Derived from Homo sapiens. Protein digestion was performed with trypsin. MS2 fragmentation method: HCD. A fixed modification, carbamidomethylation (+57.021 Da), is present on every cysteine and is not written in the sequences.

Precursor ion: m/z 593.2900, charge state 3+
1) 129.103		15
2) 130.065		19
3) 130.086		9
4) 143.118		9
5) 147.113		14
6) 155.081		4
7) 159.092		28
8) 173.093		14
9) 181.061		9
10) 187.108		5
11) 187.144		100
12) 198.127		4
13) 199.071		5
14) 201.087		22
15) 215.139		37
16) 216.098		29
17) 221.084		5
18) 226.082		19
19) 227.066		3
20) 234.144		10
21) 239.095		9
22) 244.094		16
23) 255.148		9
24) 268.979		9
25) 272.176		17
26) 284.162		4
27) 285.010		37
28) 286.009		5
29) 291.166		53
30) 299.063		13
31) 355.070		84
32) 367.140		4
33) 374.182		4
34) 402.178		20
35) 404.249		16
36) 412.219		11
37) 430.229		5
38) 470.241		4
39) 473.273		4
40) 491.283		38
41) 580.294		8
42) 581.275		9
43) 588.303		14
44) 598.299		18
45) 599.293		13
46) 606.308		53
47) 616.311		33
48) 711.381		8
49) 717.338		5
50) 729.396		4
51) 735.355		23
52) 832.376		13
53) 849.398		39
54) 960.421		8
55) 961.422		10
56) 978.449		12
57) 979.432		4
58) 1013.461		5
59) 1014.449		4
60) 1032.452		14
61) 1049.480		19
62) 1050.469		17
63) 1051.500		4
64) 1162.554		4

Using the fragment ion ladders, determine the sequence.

The precursor sits at m/z 593.2900 with charge 3+, so the neutral mass is 1776.848 Da.

y ions, from the C-terminus, starting at water plus a proton (19.018):
y1 147.113: +128.095 = K
y2 234.144: +87.031 = S
y3 291.166: +57.022 = G
y4 404.249: +113.083 = L/I
y5 491.283: +87.034 = S
y6 606.308: +115.025 = D
y7 735.355: +129.047 = possibly E
y8 849.398: +114.043 = N
y9 978.449: +129.051 = E
y10 1049.480: +71.031 = A
y11 1162.554: +113.074 = L/I
Delta (MH+ - last y): 615.30 = unidentified residues

b series, N-terminal end first, starting from the mass of a proton (1.007):
b2 215.139: +214.132 = a gap that may be L/I + T (this step gives no order)
b4 430.229: +215.090 = a gap that may be N + T, or Q + S (this step gives no order)
b5 616.311: +186.082 = W
b6 729.396: +113.085 = L/I

These singly charged ions give only part of the sequence: (214.132 Da)(215.090 Da)WLAEN(129.047 Da)DSLGSK. I and L are not distinguished.

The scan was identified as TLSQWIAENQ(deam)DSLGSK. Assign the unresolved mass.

Gap 214.132 -> TL (214.132)
Gap 215.090 -> SQ (215.091)
Gap 129.047 -> Q(deam) (129.043)
Peptide mass: 1776.853 Da (calculated).

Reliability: 0.95
Labelled peaks:
129.10: y1-H2O
130.09: y1-NH3
147.11: y1
159.09: Imm-W
173.09: int(AE-CO)
187.14: a2
201.09: int(AE)
215.14: b2
216.10: int(SQ)
226.08: int(EN-H2O)
234.14: y2
244.09: int(EN)
284.16: b3-H2O
291.17: y3
402.18: int(SQW)
404.25: y4
412.22: b4-H2O
430.23: b4
473.27: y5-H2O
491.28: y5
588.30: y6-H2O
598.30: b5-H2O
599.29: b5-NH3
606.31: y6
616.31: b5
711.38: b6-H2O
717.34: y7-H2O
729.40: b6
735.36: y7
832.38: y8-NH3
849.40: y8
960.42: y9-H2O
961.42: y9-NH3
978.45: y9
1032.45: y10-NH3
1049.48: y10
1162.55: y11